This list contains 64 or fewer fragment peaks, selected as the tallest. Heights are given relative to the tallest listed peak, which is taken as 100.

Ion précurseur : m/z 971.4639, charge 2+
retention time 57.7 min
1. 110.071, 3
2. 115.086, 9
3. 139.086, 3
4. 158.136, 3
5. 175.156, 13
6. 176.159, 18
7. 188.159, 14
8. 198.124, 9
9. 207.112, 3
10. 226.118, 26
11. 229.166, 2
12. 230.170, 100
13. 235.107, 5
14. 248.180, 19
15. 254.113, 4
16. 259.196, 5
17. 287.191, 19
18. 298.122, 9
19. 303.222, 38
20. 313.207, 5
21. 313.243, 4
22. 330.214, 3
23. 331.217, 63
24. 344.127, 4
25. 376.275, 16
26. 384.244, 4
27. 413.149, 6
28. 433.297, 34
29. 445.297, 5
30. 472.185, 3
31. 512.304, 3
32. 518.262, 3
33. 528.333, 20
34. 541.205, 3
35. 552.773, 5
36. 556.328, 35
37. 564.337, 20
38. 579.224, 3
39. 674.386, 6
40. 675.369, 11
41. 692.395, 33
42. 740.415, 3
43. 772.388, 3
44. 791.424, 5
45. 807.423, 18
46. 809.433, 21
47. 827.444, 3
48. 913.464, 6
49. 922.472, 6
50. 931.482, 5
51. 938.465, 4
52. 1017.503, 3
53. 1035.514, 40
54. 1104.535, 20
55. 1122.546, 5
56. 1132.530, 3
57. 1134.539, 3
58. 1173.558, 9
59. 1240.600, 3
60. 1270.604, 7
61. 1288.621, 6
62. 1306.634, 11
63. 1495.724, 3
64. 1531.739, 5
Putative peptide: [TMT6plex]-TPQPSS[Phospho]PMDQMGK[TMT6plex], probability 98%
Precursor mass error: -0.5 ppm
Source protein: AT-rich interactive domain-containing protein 1A (ARID1A, O14497)
Observed mass: 1940.913 Da
Order taken from the database: P2-Q3, P4-S5
Peak assignments: 230.170 -> tag ion, 331.217 -> b1, 1035.514 -> y7, 303.222 -> a1, 556.328 -> b3, 433.297 -> y2, 692.395 -> y4, 226.118 -> int(PQ), 809.433 -> b6-H3PO4, 528.333 -> a3, 1104.535 -> y8-H3PO4, 564.337 -> y3, 807.423 -> y5, 376.275 -> y1, 675.369 -> y4-NH3, 198.124 -> int(PQ-CO), 1288.621 -> y10-H3PO4, 922.472 -> precursor-H3PO4++, 674.386 -> y4-H2O, 552.773 -> y8-H3PO4++, 938.465 -> y6, 344.127 -> int(PMD), 1017.503 -> y7-H2O, 472.185 -> int(PMDQ), 518.262 -> y7++, 740.415 -> b5

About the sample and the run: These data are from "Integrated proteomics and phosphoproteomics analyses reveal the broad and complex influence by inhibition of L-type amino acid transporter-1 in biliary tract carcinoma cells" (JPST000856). The sample is from Homo sapiens. Conditions of this sample: strain: KKU-213; material: biliary tract cancer cells; extract: IMAC phosphopeptide enrichment. Enzymatic digestion was performed using trypsin. Recorded on Q Exactive.